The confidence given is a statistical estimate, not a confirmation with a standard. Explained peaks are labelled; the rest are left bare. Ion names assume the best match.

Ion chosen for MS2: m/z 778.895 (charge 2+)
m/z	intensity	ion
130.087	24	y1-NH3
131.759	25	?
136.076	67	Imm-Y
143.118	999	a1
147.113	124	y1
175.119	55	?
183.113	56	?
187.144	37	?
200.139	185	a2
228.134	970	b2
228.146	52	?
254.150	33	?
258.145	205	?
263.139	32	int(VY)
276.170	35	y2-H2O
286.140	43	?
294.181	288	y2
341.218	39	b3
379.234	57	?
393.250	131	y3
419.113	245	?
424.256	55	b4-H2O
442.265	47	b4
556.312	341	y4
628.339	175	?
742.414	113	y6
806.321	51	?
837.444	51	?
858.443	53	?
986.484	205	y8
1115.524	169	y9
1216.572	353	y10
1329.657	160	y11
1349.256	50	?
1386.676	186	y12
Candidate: [Carbamidomethyl]-LGLTEEDSVYVFK (favoured)
Observed mass: 1555.775 Da

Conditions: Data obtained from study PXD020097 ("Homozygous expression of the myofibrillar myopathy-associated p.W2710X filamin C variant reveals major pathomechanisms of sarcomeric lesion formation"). The sample analysed here came from Mus musculus. Protein digestion was performed with trypsin. Measured on Q Exactive.